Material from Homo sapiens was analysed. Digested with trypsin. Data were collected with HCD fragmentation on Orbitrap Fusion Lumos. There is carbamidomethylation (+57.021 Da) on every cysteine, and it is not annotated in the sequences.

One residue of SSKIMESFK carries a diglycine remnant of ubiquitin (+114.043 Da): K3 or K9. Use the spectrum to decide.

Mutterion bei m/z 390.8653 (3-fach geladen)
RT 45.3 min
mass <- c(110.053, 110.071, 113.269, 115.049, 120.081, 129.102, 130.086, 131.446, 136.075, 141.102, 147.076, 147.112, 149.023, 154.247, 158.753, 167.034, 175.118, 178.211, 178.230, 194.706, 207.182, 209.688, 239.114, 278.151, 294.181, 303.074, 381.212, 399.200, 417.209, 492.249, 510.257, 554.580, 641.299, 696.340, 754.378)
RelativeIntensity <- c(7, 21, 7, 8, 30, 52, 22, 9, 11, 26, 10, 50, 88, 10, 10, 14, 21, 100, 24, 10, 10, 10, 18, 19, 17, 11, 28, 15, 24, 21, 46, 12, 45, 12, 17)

Compatible with y1 at 147.112, y4 at 510.257 and y5 at 641.299: K3. Not compatible: K9. Site: K3. Peptide: SSK[GG]IMESFK.

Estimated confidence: very strong
Annotated peaks:
y1-H2O 129.102
y1 147.112
y4 510.257
y5 641.299
immonium F 120.081
y3 381.212
b3 417.209
y1-NH3 130.086
y4-H2O 492.249
y6 754.378
y2 294.181
b3-H2O 399.200
a2 147.076